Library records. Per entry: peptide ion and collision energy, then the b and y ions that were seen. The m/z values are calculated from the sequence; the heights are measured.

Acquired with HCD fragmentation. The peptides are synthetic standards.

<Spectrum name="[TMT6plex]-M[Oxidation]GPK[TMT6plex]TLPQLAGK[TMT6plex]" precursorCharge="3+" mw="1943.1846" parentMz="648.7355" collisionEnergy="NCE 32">
<mz>373.242 376.276 377.206 421.768 433.297 434.227 444.772 478.311 495.296 504.334 551.838 600.365 617.418 664.394 720.936 745.477 755.990 756.455 784.500 842.530 955.614 989.585 1056.661 1102.669 1568.923</mz>
<rel_int>2 7 8 30 37 2 3 2 21 54 89 4 42 31 19 11 9 15 28 100 9 3 3 10 1</rel_int>
<label>"y5(2+)" "y1" "b1" "y6(2+)" "y2" "b2" "b4(2+)" "y7(2+)" "b5(2+)" "y3" "b6(2+)" "b7(2+)" "y4" "b8(2+)" "b9(2+)" "y5" "y10(2+)" "b10(2+)" "y11(2+)" "y6" "y7" "b5" "y8" "b6" "b11"</label>
</Spectrum>

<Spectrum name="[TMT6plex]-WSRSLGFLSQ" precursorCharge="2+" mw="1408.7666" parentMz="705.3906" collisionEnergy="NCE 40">
<mz>147.076 234.108 347.193 416.250 430.253 458.764 503.282 532.298 588.840 632.356 659.383 664.366 746.415 859.499 907.500 916.520 994.532 1063.589 1176.673 1263.705</mz>
<rel_int>95 100 6 52 6 47 18 74 36 27 12 3 8 6 6 33 30 44 8 5</rel_int>
<label>"y1" "y2" "y3" "b1" "b5(2+)" "b6(2+)" "b2" "b7(2+)" "b8(2+)" "b9(2+)" "b3" "y6" "b4" "b5" "y8" "b6" "y9" "b7" "b8" "b9"</label>
</Spectrum>

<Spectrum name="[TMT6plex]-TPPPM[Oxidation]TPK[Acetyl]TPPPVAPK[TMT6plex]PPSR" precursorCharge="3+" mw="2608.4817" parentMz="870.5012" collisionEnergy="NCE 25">
<mz>331.218 455.787 456.257 491.306 569.312 589.366 619.836 637.893 668.363 686.419 736.943 769.412 910.567 921.046 981.604 1043.090 1077.624 1091.616 1137.618 1140.143 1174.676 1177.725 1238.665 1274.778 1371.831 1472.879</mz>
<rel_int>17 2 4 2 3 6 6 13 1 100 8 4 5 2 2 2 2 3 1 11 4 6 14 10 22 2</rel_int>
<label>"b1" "y6(2+)" "y4" "y7(2+)" "b8(2+)" "y9(2+)" "b9(2+)" "y10(2+)" "b10(2+)" "y11(2+)" "y12(2+)" "b5" "y6" "y15(2+)" "y7" "y17(2+)" "b16(2+)" "y18(2+)" "b8" "y19(2+)" "b18(2+)" "y9" "b9" "y10" "y11" "y12"</label>
</Spectrum>

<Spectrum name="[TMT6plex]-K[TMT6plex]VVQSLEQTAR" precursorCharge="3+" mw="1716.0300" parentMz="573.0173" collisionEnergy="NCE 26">
<mz>175.119 246.156 294.218 343.752 393.286 457.315 475.262 500.831 557.373 604.305 621.895 685.924 717.389 736.448 771.966 804.421 932.480 1031.548 1130.616</mz>
<rel_int>33 3 15 34 100 45 25 20 35 11 73 29 9 36 30 25 40 20 8</rel_int>
<label>"y1" "y2" "b1(2+)" "b2(2+)" "b3(2+)" "b4(2+)" "y4" "b5(2+)" "b6(2+)" "y5" "b7(2+)" "b8(2+)" "y6" "b9(2+)" "b10(2+)" "y7" "y8" "y9" "y10"</label>
</Spectrum>

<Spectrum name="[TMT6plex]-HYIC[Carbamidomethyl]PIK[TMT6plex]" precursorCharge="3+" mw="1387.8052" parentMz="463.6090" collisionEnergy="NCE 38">
<mz>184.118 265.650 293.710 322.192 367.229 373.725 376.276 402.207 489.360 530.292 586.413 643.377 746.443 803.407</mz>
<rel_int>4 14 11 4 95 3 100 3 39 99 82 34 11 4</rel_int>
<label>"b1(2+)" "b2(2+)" "y3(2+)" "b3(2+)" "b1" "y4(2+)" "y1" "b4(2+)" "y2" "b2" "y3" "b3" "y4" "b4"</label>
</Spectrum>

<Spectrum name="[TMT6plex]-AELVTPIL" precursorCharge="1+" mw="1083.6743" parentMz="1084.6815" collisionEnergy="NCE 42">
<mz>245.186 301.207 342.239 430.250 542.355 543.334 642.402 743.450</mz>
<rel_int>1 22 1 100 2 46 11 2</rel_int>
<label>"y2" "b1" "y3" "b2" "y5" "b3" "b4" "b5"</label>
</Spectrum>

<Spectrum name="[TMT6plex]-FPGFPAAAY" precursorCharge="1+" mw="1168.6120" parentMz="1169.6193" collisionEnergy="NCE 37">
<mz>182.081 253.118 324.155 377.239 474.291 492.245 531.313 639.314 678.381 775.434 793.388 846.471 917.508 988.545</mz>
<rel_int>5 4 2 100 9 17 50 2 34 2 4 10 4 1</rel_int>
<label>"y1" "y2" "y3" "b1" "b2" "y5" "b3" "y6" "b4" "b5" "y8" "b6" "b7" "b8"</label>
</Spectrum>

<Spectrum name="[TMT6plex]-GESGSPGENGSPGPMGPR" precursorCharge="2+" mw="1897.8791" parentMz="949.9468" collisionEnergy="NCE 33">
<mz>175.119 272.172 287.192 329.193 416.234 503.266 557.286 560.288 614.308 626.791 647.320 711.361 798.393 801.394 855.414 930.437 969.457 1044.479 1101.501 1155.521 1188.533 1252.574 1339.606 1342.607 1396.627 1483.659 1570.701</mz>
<rel_int>6 7 19 13 58 23 11 26 7 4 100 50 10 6 18 30 40 11 11 5 50 59 9 10 13 18 5</rel_int>
<label>"y1" "y2" "b1" "y3" "b2" "b3" "y5" "b4" "y6" "y13(2+)" "b5" "y7" "y8" "b7" "y9" "b8" "y10" "b9" "b10" "y12" "b11" "y13" "y14" "b13" "y15" "y16" "b15"</label>
</Spectrum>

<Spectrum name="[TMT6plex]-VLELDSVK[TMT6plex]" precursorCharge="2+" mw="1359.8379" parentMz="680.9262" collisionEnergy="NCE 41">
<mz>329.239 376.276 442.323 475.344 562.376 571.365 677.403 684.449 790.487 799.476 886.508 919.530 985.577 1032.614</mz>
<rel_int>98 80 47 20 100 79 29 19 26 69 32 19 9 31</rel_int>
<label>"b1" "y1" "b2" "y2" "y3" "b3" "y4" "b4" "y5" "b5" "b6" "y6" "b7" "y7"</label>
</Spectrum>